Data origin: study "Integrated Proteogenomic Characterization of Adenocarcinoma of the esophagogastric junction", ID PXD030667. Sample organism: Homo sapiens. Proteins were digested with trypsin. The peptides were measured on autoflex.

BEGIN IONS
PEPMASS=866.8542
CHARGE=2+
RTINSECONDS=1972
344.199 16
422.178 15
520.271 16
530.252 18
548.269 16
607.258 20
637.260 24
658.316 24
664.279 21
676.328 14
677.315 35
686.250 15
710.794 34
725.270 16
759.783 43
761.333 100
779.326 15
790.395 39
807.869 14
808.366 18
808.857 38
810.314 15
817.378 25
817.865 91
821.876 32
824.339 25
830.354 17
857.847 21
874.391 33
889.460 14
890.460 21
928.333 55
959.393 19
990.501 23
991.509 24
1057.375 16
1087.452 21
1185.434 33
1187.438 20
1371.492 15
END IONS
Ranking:
* LTFGEGAES[+79.9663]PGGQSC[+57.0215]R, 99%
Mods: phosphorylation on S9 and carbamidomethylation on C15
Elemental formula: C67H106N21O29PS
Theoretical neutral mass: 1731.6924 Da
Mass error: +0.9 ppm
Cleavages seen: 10 of 15
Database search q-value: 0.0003
Neutral mass: 1731.694 Da
Residues the ladder does not order: G4-E5, G6-A7, G12-Q13, S14-R16
Assignments: y3 422.178, y5 607.258, y6 664.279, y7 761.333, y8 928.333, y9 1057.375, y11 1185.434, y13 1371.492, y13(2+) 686.250, y14(2+) 759.783, y15(2+) 810.314, b5 548.269, b7 676.328, y8-H3PO4 830.354, y9-H3PO4 959.393, y11-H3PO4 1087.452, y13-H3PO4(2+) 637.260, y14-H3PO4(2+) 710.794, b3-H2O 344.199, b7-H2O 658.316, b9-H3PO4 874.391, a5 520.271, precursor-H3PO4(2+) 817.865, precursor-H2O(2+) 857.847